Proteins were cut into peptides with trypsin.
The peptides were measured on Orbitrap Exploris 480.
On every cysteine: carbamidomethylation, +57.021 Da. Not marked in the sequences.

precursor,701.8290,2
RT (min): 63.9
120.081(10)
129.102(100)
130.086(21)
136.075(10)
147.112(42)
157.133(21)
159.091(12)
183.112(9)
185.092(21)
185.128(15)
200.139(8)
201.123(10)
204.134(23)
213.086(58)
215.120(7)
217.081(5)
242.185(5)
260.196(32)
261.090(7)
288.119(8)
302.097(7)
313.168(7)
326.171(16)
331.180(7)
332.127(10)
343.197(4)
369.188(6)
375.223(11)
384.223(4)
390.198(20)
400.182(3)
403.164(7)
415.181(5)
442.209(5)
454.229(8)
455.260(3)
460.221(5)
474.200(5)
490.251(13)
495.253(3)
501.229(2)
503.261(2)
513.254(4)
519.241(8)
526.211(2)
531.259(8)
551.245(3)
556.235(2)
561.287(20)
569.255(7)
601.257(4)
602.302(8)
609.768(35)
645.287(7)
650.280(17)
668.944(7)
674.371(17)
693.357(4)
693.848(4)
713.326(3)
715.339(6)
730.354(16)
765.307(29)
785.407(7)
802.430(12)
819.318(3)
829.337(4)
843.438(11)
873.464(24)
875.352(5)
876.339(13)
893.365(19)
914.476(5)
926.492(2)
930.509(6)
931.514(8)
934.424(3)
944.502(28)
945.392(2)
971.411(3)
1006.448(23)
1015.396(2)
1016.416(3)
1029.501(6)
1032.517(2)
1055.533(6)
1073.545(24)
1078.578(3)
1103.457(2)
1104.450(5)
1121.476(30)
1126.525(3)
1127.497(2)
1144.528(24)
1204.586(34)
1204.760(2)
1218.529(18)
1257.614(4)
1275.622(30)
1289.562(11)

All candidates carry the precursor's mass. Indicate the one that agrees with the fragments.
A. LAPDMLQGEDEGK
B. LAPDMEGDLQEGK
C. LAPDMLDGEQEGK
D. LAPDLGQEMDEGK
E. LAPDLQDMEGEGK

Answer: E
Match counts for b and y ions: 9 for A, 10 for B, 9 for C, 10 for D and 14 for E.

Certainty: 0.99
Peak annotations:
147.11 → y1
204.13 → y2
390.20 → y4
519.24 → y5
650.28 → y6
765.31 → y7
893.37 → y8
1006.45 → y9
1121.48 → y10
1218.53 → y11
609.77 → y11^2
1289.56 → y12
645.29 → y12^2
185.13 → b2
129.10 → y1-H2O
130.09 → y1-NH3
501.23 → y5-H2O
875.35 → y8-H2O
876.34 → y8-NH3
1103.46 → y10-H2O
1104.45 → y10-NH3
601.26 → y11-NH3^2
157.13 → a2
326.17 → internal PDL
454.23 → internal PDLQ
569.26 → internal PDLQD
Likely co-fragmented peptide: KAMEAAQLADDLK, charge 2, m/z 702.36; its peaks: b2 200.14, y2 260.20, b3 331.18, y3 375.22, b4 460.22, y4 490.25, b5 531.26, y5 561.29, y6 674.37, b7 730.35, y7 802.43, b8 843.44, y8 873.46, b9 914.48, y9 944.50, b10 1029.50, y10 1073.55, b11 1144.53, y11 1204.59, b12 1257.61, y12 1275.62